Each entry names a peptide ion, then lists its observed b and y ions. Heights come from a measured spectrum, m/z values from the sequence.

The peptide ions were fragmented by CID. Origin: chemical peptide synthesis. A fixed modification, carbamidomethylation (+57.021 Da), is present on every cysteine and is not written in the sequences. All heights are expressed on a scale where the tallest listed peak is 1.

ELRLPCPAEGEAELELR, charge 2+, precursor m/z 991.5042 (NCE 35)
288.203 (0.04) (y2)
399.235 (0.03) (b3)
512.319 (0.02) (b4)
530.330 (0.09) (y4)
726.843 (0.01) (b13 2+)
730.409 (0.13) (y6)
735.848 (0.02) (y13 2+)
769.403 (0.04) (b6)
792.390 (0.01) (y14 2+)
847.906 (0.01) (b15 2+)
870.441 (0.06) (y15 2+)
904.448 (0.01) (b16 2+)
916.473 (0.23) (y8)
926.983 (1.00) (y16 2+)
937.492 (0.01) (b8)
1045.516 (0.02) (y9)
1066.535 (0.17) (b9)
1123.556 (0.02) (b10)
1213.606 (0.11) (y11)
1252.599 (0.08) (b11)
1323.636 (0.02) (b12)
1373.637 (0.02) (y12)
1452.679 (0.11) (b13)
1470.689 (0.18) (y13)
1565.763 (0.04) (b14)
1583.773 (0.07) (y14)
1694.805 (0.13) (b15)
1807.890 (0.03) (b16)

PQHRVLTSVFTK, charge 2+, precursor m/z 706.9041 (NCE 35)
226.119 (0.06) (b2)
248.160 (0.22) (y2)
363.178 (0.05) (b3)
366.219 (0.03) (b6 2+)
395.229 (0.43) (y3)
398.234 (0.01) (y7 2+)
416.743 (0.10) (b7 2+)
447.768 (0.01) (y8 2+)
460.259 (0.23) (b8 2+)
494.297 (0.11) (y4)
509.793 (0.43) (b9 2+)
519.279 (0.14) (b4)
525.819 (0.02) (y9 2+)
581.329 (0.24) (y5)
583.327 (0.82) (b10 2+)
594.348 (0.31) (y10 2+)
618.347 (0.16) (b5)
633.851 (0.74) (b11 2+)
658.378 (0.16) (y11 2+)
682.377 (0.28) (y6)
731.431 (0.38) (b6)
795.461 (0.10) (y7)
832.479 (0.08) (b7)
894.529 (0.12) (y8)
919.511 (0.12) (b8)
1018.579 (1.00) (b9)
1050.631 (0.10) (y9)
1165.648 (0.85) (b10)
1187.690 (0.16) (y10)
1266.695 (0.15) (b11)
1315.748 (0.02) (y11)

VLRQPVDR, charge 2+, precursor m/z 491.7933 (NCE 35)
175.119 (0.40) (y1)
213.160 (0.05) (b2)
290.146 (0.03) (y2)
297.690 (0.01) (b5 2+)
369.261 (0.16) (b3)
385.717 (0.05) (y6 2+)
442.259 (0.04) (y7 2+)
486.267 (0.21) (y4)
497.319 (0.04) (b4)
614.326 (0.16) (y5)
693.441 (0.13) (b6)
808.468 (1.00) (b7)

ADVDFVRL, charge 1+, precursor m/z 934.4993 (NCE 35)
534.340 (0.36) (y4)
548.235 (0.02) (b5)
647.304 (0.01) (b6)
748.435 (1.00) (y6)
803.405 (0.08) (b7)
863.462 (0.02) (y7)

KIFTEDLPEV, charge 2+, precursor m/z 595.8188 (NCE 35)
242.186 (0.02) (b2)
247.129 (0.02) (y2)
344.182 (0.71) (y3)
389.255 (0.07) (b3)
457.266 (0.07) (y4)
472.758 (0.09) (b8 2+)
490.302 (0.04) (b4)
537.279 (0.20) (b9 2+)
572.293 (0.08) (y5)
619.345 (0.09) (b5)
701.335 (0.03) (y6)
734.372 (0.07) (b6)
802.383 (0.07) (y7)
847.456 (1.00) (b7)
944.509 (0.05) (b8)
949.451 (0.03) (y8)
1073.551 (0.16) (b9)

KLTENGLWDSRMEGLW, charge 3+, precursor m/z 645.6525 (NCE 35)
205.097 (0.14) (y1)
375.203 (0.05) (y3)
504.245 (0.02) (y4)
529.269 (0.02) (b9 2+)
590.266 (0.04) (y9 2+)
635.286 (0.02) (y5)
716.356 (0.09) (b12 2+)
756.425 (0.04) (b7)
780.877 (0.46) (b13 2+)
809.388 (0.14) (b14 2+)
865.930 (1.00) (b15 2+)

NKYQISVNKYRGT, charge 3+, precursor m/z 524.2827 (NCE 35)
243.145 (0.03) (b2)
312.677 (0.02) (y5 2+)
369.698 (0.06) (y6 2+)
406.208 (0.04) (b3)
419.233 (0.02) (y7 2+)
462.749 (0.08) (y8 2+)
474.251 (0.02) (b8 2+)
496.251 (0.13) (y4)
583.320 (0.09) (y10 2+)
624.346 (0.05) (y5)
647.351 (0.03) (b5)
664.852 (1.00) (y11 2+)
726.391 (0.05) (b12 2+)
728.899 (0.08) (y12 2+)
734.383 (0.05) (b6)
738.389 (0.07) (y6)
833.452 (0.01) (b7)
837.458 (0.02) (y7)
924.490 (0.03) (y8)
1037.574 (0.01) (y9)

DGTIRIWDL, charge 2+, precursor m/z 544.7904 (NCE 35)
247.129 (0.44) (y2)
272.148 (0.03) (b5 2+)
274.103 (0.13) (b3)
387.187 (0.05) (b4)
408.242 (0.02) (y6 2+)
421.730 (0.05) (b7 2+)
433.208 (0.28) (y3)
458.766 (0.06) (y7 2+)
479.243 (1.00) (b8 2+)
487.277 (0.06) (y8 2+)
656.373 (0.40) (b6)
702.393 (0.26) (y5)
815.477 (0.18) (y6)
842.452 (0.77) (b7)
916.525 (0.02) (y7)
957.479 (0.37) (b8)

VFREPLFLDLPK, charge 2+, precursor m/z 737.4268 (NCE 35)
244.166 (0.25) (y2)
357.250 (0.22) (y3)
403.245 (0.04) (b3)
445.250 (0.02) (b7 2+)
472.277 (0.06) (y4)
501.792 (0.03) (b8 2+)
532.288 (0.07) (b4)
559.306 (0.12) (b9 2+)
585.361 (0.05) (y5)
614.358 (0.03) (y10 2+)
615.848 (0.02) (b10 2+)
629.341 (0.01) (b5)
687.893 (0.02) (y11 2+)
742.425 (0.05) (b6)
889.493 (0.10) (b7)
942.566 (0.10) (y8)
1002.577 (0.11) (b8)
1071.609 (0.06) (y9)
1117.604 (0.92) (b9)
1230.688 (1.00) (b10)

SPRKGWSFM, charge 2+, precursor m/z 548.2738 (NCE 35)
185.092 (0.02) (b2)
235.148 (0.10) (b4 2+)
263.658 (0.02) (b5 2+)
297.127 (0.24) (y2)
341.193 (0.09) (b3)
356.698 (0.09) (b6 2+)
378.181 (0.03) (y6 2+)
384.159 (0.05) (y3)
400.214 (0.11) (b7 2+)
456.231 (0.26) (y7 2+)
469.288 (0.14) (b4)
473.748 (1.00) (b8 2+)
504.758 (0.13) (y8 2+)
526.310 (0.23) (b5)
570.238 (0.02) (y4)
712.389 (0.42) (b6)
755.354 (0.14) (y6)
799.421 (0.26) (b7)
911.456 (0.04) (y7)
946.489 (0.10) (b8)

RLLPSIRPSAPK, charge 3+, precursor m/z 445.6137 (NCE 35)
147.113 (0.02) (y1)
244.166 (0.09) (y2)
383.277 (0.03) (b3)
384.740 (0.01) (y7 2+)
418.777 (0.10) (b7 2+)
428.256 (0.02) (y8 2+)
476.782 (0.04) (y9 2+)
499.287 (0.04) (y5)
510.819 (0.11) (b9 2+)
533.324 (0.27) (y10 2+)
546.338 (1.00) (b10 2+)
567.361 (0.02) (b5)
589.866 (0.02) (y11 2+)
594.864 (0.06) (b11 2+)
952.557 (0.02) (y9)

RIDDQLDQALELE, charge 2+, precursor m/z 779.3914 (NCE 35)
261.145 (0.12) (y2)
385.219 (0.03) (b3)
390.187 (0.08) (y3)
492.741 (0.05) (b8 2+)
500.246 (0.04) (b4)
503.271 (0.07) (y4)
528.259 (0.05) (b9 2+)
574.308 (0.09) (y5)
584.801 (0.16) (b10 2+)
628.305 (0.12) (b5)
649.323 (0.69) (b11 2+)
702.367 (0.09) (y6)
705.865 (1.00) (b12 2+)
741.389 (0.20) (b6)
817.394 (0.07) (y7)
856.416 (0.09) (b7)
930.478 (0.03) (y8)
984.474 (0.13) (b8)
1055.512 (0.25) (b9)
1058.536 (0.01) (y9)
1168.596 (0.36) (b10)
1297.638 (0.40) (b11)

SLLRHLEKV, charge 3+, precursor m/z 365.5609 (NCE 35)
118.086 (0.01) (y1)
201.123 (0.12) (b2)
244.658 (0.04) (y4 2+)
246.181 (0.04) (y2)
304.187 (0.09) (b5 2+)
313.187 (0.03) (y5 2+)
375.224 (0.04) (y3)
391.238 (0.07) (y6 2+)
425.251 (0.07) (b7 2+)
447.780 (1.00) (y7 2+)
470.309 (0.03) (b4)
488.308 (0.16) (y4)
489.298 (0.24) (b8 2+)
504.322 (0.09) (y8 2+)
607.367 (0.04) (b5)
849.494 (0.01) (b7)